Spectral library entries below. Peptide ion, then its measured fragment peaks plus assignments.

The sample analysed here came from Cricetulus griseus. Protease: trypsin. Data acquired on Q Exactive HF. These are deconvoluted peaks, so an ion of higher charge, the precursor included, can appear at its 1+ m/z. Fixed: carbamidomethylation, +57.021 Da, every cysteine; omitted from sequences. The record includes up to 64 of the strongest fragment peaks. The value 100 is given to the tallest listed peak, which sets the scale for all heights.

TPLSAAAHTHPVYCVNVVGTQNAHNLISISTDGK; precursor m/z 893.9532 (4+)
169.13	19	int(PV-CO)
171.11	36	a2
183.15	21	?
186.12	17	y2-H2O
197.13	14	int(PV)
199.11	32	b2
204.13	53	y2
294.18	22	b3-H2O
312.19	35	b3
319.16	20	y3
381.22	15	b4-H2O
399.22	16	b4
420.21	21	y4
452.25	17	b5-H2O
470.26	14	b5
507.24	78	y5
620.33	24	y6
686.35	26	?
707.36	100	y7
733.33	15	int(PVYCVN)
749.39	19	b8
820.44	35	y8
832.41	32	?
836.40	21	?
847.44	25	?
850.44	24	b9
872.43	18	?
933.53	25	y9
935.47	14	?
943.47	16	?
949.48	24	?
959.49	20	b18 2+
969.49	32	b10-H2O
987.50	73	b10
1029.52	16	b20-H2O 2+
1036.50	16	?
1047.56	63	y10
1100.53	20	?
1148.59	22	?
1155.63	27	?
1184.63	98	y11
1255.66	23	y12
1278.61	14	?
1369.71	30	y13
1408.65	32	?
1416.71	19	?
1480.73	19	y14-NH3
1506.72	47	b14
1606.78	18	?
1637.82	25	y16-H2O
1655.84	100	y16
1719.84	63	b16
1721.83	23	?
1754.91	68	y17
1818.90	39	b17
1853.96	17	y18
1968.01	37	y19
2067.07	17	y20
2227.10	19	y21
2390.17	31	y22
2586.30	52	y24
3174.58	19	y30
3261.60	47	y31
3375.69	16	?
Match probability: 90%
Alternatives: TPLSAAAHTHPVYCVNVVGTQNAHNLITVSTDGK (prob. 5%)

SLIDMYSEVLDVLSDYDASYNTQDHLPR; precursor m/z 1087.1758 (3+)
173.13	99	a2
175.12	33	y1
183.15	31	int(LP-CO)
201.12	85	b2
211.14	23	int(LP)
228.14	29	?
229.12	31	int(ID)
272.17	78	y2
298.14	19	?
312.15	25	?
316.15	23	int(SEV)
328.18	62	int(VLD)
395.23	23	?
411.23	19	b4-H2O
416.21	38	?
429.18	33	?
429.24	53	b4
485.18	21	?
522.32	89	y4
576.24	22	?
598.27	58	?
643.32	23	?
668.44	22	?
694.34	19	?
756.41	20	?
764.40	20	?
788.40	21	?
861.43	20	?
866.45	34	y7
867.47	23	?
891.38	22	y15 2+
891.90	26	?
947.93	29	y16 2+
980.50	56	y8
981.48	26	?
997.46	27	y17 2+
1006.58	33	?
1055.49	18	?
1111.53	30	y19 2+
1143.55	25	y9
1144.57	22	?
1193.57	20	?
1220.65	21	?
1221.62	18	?
1225.57	25	y21 2+
1227.60	54	?
1230.59	60	y10
1251.61	18	?
1269.62	20	?
1287.66	22	?
1299.65	19	?
1301.61	61	y11
1416.64	94	y12
1456.75	18	?
1460.70	29	?
1579.69	62	y13
1602.83	21	?
1695.77	31	?
1781.76	95	y15
1894.84	84	y16
1916.87	100	?
2108.93	18	y18
2614.57	20	?
2699.24	63	?
Match probability: 98%